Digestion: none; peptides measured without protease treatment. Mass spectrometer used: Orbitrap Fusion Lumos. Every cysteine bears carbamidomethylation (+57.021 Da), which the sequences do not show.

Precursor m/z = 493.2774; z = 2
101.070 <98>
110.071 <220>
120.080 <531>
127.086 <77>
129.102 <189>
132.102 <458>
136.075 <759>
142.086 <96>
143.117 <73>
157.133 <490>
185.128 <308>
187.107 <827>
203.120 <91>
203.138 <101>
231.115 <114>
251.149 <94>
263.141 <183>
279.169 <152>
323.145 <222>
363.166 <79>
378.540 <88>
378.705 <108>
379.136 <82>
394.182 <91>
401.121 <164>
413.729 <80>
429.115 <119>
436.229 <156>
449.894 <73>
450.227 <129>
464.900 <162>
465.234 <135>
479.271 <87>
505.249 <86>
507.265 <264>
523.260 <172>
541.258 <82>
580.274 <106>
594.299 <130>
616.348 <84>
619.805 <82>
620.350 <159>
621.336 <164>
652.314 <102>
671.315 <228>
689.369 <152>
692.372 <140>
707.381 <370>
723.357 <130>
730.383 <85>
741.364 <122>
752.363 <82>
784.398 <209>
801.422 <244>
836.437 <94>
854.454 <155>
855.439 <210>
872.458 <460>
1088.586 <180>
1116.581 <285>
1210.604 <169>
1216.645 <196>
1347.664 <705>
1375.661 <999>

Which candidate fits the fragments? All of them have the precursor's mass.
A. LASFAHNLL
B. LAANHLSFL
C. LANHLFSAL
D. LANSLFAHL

LAANHLSFL (B). b and y ion matches: 6 for A, 11 for B, 7 for C and 5 for D.

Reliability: 0.99
Peak annotations:
y1: 132.10
y2: 279.17
y5: 616.35
y6: 730.38
y7: 801.42
y8: 872.46
b2: 185.13
b5: 507.27
b6: 620.35
b7: 707.38
b8: 854.45
y7-17: 784.40
y8-17: 855.44
b7-18: 689.37
b8-18: 836.44
a2: 157.13
a5: 479.27
internal-ANH: 323.15
internal-AANH: 394.18
internal-ANHL: 436.23
imm. H: 110.07
imm. F: 120.08